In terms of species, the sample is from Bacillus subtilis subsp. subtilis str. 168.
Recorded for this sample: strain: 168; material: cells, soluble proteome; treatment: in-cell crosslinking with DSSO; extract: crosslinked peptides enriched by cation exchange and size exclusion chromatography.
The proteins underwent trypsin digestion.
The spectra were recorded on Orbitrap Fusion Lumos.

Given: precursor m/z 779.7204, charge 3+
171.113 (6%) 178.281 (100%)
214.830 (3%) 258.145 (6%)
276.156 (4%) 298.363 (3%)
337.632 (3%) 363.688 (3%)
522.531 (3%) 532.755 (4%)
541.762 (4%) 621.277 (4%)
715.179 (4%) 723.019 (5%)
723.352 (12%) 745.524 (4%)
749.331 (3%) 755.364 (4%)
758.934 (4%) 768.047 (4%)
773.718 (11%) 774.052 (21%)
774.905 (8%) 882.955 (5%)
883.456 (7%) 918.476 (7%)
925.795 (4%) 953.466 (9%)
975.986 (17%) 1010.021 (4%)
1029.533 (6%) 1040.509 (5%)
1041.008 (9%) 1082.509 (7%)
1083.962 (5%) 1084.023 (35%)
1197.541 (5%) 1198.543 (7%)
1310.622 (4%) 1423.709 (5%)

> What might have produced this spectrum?
1) GLSEDADLLLLDEPTNHLDEK, 99%

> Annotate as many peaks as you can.
b2 (171.113), b3 (258.145), y2 (276.156), y9-H2O^2 (532.755), y9^2 (541.762), y19^3 (723.019), y19^3 13C (723.352), y6 (755.364), prec-H2O^3 (773.718), prec-NH3^3 (774.052), y15^2 (882.955), y15^2 13C (883.456), y16^2 (918.476), y8 (953.466), y17^2 (975.986), y18^2 (1040.509), y18^2 13C (1041.008), y9 (1082.509), y19^2 (1084.023), y10 (1197.541), y10 13C (1198.543), y11 (1310.622), y12 (1423.709)